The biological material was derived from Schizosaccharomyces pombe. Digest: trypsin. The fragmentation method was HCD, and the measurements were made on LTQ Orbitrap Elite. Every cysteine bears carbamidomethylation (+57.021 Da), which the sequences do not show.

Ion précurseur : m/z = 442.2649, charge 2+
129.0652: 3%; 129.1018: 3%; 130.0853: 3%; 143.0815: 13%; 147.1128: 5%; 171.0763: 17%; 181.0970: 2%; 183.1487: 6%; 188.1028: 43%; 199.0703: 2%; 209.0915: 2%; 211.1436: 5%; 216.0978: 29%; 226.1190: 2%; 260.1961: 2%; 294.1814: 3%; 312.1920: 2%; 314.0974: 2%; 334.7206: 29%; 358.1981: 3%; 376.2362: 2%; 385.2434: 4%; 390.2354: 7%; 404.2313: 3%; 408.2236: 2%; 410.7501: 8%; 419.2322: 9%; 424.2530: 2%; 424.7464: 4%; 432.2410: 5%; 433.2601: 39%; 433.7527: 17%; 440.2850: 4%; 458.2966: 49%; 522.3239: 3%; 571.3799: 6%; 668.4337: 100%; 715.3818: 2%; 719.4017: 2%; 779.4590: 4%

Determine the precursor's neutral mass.
882.515 Da; that is (m/z − 1.00728) times 2.

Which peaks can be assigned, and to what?
147.1128: y1 +K
260.1961: y2 +I
458.2966: y4 +PT
571.3799: y5 +I
668.4337: y6 +P
334.7206: y6^2+
385.2434: y7^2+ +T
216.0978: b2 +NT
129.1018: y1-H2O
130.0853: y1-NH3
440.2850: y4-H2O
376.2362: y7-H2O^2+
199.0703: b2-NH3
408.2236: b4-H2O
719.4017: b7-H2O
188.1028: a2
433.2601: parent-H2O^2+
433.7527: parent-NH3^2+
183.1487: internal PI-CO
211.1436: internal PI
294.1814: internal TPI-H2O
312.1920: internal TPI
522.3239: internal PIPTI

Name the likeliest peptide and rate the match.
1. NTPIPTIK (confidence 99%)